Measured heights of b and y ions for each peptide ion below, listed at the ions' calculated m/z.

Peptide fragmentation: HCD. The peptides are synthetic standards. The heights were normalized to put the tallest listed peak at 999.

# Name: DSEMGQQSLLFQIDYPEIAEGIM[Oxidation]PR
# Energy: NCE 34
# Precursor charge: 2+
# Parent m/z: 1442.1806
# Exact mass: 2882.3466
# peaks
  175.119:310 [y1]
  272.172:909 [y2]
  332.109:434 [b3]
  419.207:241 [y3]
  463.149:124 [b4]
  589.313:337 [y5]
  648.229:282 [b6]
  718.355:197 [y6]
  789.392:338 [y7]
  902.476:248 [y8]
  1128.572:999 [y10]
  1291.635:604 [y11]
  1406.662:489 [y12]
  1519.746:426 [y13]
  1647.805:184 [y14]
  1794.873:375 [y15]
//

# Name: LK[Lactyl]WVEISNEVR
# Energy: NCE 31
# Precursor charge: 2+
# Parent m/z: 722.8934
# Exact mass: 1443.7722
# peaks
  175.119:153 [y1]
  274.187:114 [y2]
  314.207:911 [b2]
  403.230:33 [y3]
  473.254:7 [y8^2]
  500.287:233 [b3]
  517.273:78 [y4]
  566.293:4 [y9^2]
  586.303:16 [b9^2]
  599.355:82 [b4]
  604.305:196 [y5]
  666.351:42 [y10^2]
  717.389:234 [y6]
  728.398:26 [b5]
  846.432:402 [y7]
  928.514:1 [b7]
  945.500:465 [y8]
  1131.579:999 [y9]
  1171.599:27 [b9]
  1331.695:1 [y10]
//

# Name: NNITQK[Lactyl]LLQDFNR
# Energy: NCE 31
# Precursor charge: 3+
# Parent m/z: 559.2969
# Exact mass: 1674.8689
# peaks
  145.085:46 [y2^2]
  175.119:367 [y1]
  218.619:44 [y3^2]
  229.093:740 [b2]
  289.162:87 [y2]
  340.162:118 [y5^2]
  342.177:195 [b3]
  386.203:219 [b6^2]
  396.704:80 [y6^2]
  436.230:500 [y3]
  443.225:112 [b4]
  499.287:75 [b8^2]
  551.257:710 [y4]
  571.283:155 [b5]
  679.316:999 [y5]
  771.400:271 [b6]
  792.400:706 [y6]
  884.484:147 [b7]
  905.484:275 [y7]
  1105.600:26 [y8]
//

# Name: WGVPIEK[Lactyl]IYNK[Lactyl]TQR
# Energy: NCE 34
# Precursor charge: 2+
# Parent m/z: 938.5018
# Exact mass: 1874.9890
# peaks
  175.119:435 [y1]
  244.108:769 [b2]
  303.178:64 [y2]
  343.176:72 [b3]
  404.225:149 [y3]
  604.341:113 [y4]
  662.349:36 [y9^2]
  718.384:277 [y5]
  767.417:344 [y11^2]
  816.951:39 [y12^2]
  881.448:979 [y6]
  994.532:727 [y7]
  1194.648:492 [y8]
  1323.690:844 [y9]
  1436.774:227 [y10]
  1533.827:999 [y11]
  1689.917:71 [y13]
//

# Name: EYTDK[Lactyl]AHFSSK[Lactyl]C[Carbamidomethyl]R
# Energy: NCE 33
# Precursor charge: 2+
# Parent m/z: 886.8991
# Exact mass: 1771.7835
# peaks
  175.119:999 [y1]
  293.113:667 [b2]
  394.161:249 [b3]
  780.341:303 [b6]
  917.400:828 [b7]
  1151.500:248 [b9]
//

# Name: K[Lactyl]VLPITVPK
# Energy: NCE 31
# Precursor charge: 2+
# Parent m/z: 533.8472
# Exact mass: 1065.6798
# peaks
  147.113:583 [y1]
  244.166:999 [y2]
  300.192:845 [b2]
  327.713:57 [y6^2]
  343.234:51 [y3]
  384.255:119 [y7^2]
  412.268:87 [b7^2]
  413.276:332 [b3]
  444.282:170 [y4]
  510.329:13 [b4]
  557.366:32 [y5]
  623.413:45 [b5]
  654.419:910 [y6]
  724.460:96 [b6]
  767.503:697 [y7]
  823.529:21 [b7]
  866.571:108 [y8]
//

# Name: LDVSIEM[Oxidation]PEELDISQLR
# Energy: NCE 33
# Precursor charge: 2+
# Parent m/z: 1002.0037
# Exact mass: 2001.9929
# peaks
  175.119:108 [y1]
  229.118:154 [b2]
  288.203:35 [y2]
  328.187:64 [b3]
  415.219:62 [b4]
  416.262:24 [y3]
  503.294:108 [y4]
  528.303:21 [b5]
  600.317:49 [y10^2]
  616.378:236 [y5]
  657.345:22 [b6]
  731.405:107 [y6]
  844.489:95 [y7]
  973.531:114 [y8]
  1102.574:60 [y9]
  1199.627:999 [y10]
  1346.662:111 [y11]
  1475.705:95 [y12]
//

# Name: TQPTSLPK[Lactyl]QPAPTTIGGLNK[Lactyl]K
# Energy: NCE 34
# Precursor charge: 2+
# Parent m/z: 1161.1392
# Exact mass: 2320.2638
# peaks
  230.114:280 [b2]
  327.166:35 [b3]
  347.229:91 [y2]
  461.272:90 [y3]
  515.246:52 [b5]
  628.330:97 [b6]
  631.377:90 [y5]
  688.399:407 [y6]
  801.483:92 [y7]
  847.478:93 [y15^2]
  902.531:61 [y8]
  1100.631:620 [y10]
  1171.668:113 [y11]
  1268.721:999 [y12]
  1693.948:491 [y15]
//

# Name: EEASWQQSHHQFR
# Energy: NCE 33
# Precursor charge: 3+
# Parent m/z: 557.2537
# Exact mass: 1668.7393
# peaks
  175.119:458 [y1]
  259.092:303 [b2]
  294.156:142 [y4^2]
  322.187:284 [y2]
  330.130:31 [b3]
  362.686:203 [y5^2]
  406.202:178 [y6^2]
  450.246:535 [y3]
  470.231:202 [y7^2]
  534.260:477 [y8^2]
  542.228:115 [b9^2]
  587.305:999 [y4]
  627.300:827 [y9^2]
  670.816:935 [y10^2]
  706.334:796 [y11^2]
  724.364:444 [y5]
  770.856:96 [y12^2]
  811.396:685 [y6]
  939.454:683 [y7]
  1067.513:315 [y8]
//

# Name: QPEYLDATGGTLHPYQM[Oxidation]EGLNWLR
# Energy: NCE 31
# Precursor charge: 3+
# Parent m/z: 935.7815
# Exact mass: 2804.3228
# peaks
  175.119:855 [y1]
  226.119:313 [b2]
  288.203:250 [y2]
  351.208:13 [y5^2]
  355.161:130 [b3]
  474.282:147 [y3]
  588.325:208 [y4]
  631.309:198 [b5]
  663.319:40 [y10^2]
  692.331:173 [b13^2]
  701.409:40 [y5]
  711.845:553 [y11^2]
  758.431:201 [y6]
  780.375:149 [y12^2]
  817.373:13 [b7]
  822.389:214 [b15^2]
  836.917:111 [y13^2]
  886.418:35 [b16^2]
  887.473:178 [y7]
  915.951:19 [y15^2]
  944.462:345 [y16^2]
  994.986:601 [y17^2]
  1030.505:254 [y18^2]
  1034.509:147 [y8]
  1088.018:845 [y19^2]
  1144.560:460 [y20^2]
  1162.567:107 [y9]
  1226.092:21 [y21^2]
  1290.613:113 [y22^2]
  1325.631:85 [y10]
  1422.683:999 [y11]
  1559.742:38 [y12]
  1773.874:47 [y14]
//

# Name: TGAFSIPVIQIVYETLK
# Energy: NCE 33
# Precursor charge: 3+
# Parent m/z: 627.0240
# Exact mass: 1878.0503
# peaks
  147.113:894 [y1]
  159.076:999 [b2]
  230.114:835 [b3]
  260.197:392 [y2]
  361.245:436 [y3]
  653.350:882 [y5]
  752.419:871 [y6]
  865.503:871 [y7]
  993.562:690 [y8]
//

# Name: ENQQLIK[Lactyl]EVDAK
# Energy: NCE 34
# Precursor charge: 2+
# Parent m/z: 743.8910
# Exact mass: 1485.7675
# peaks
  147.113:384 [y1]
  218.150:478 [y2]
  244.093:230 [b2]
  333.177:412 [y3]
  372.151:335 [b3]
  432.245:371 [y4]
  500.210:45 [b4]
  561.288:504 [y5]
  613.294:100 [b5]
  761.404:999 [y6]
  874.488:847 [y7]
  987.572:671 [y8]
  1115.631:295 [y9]
//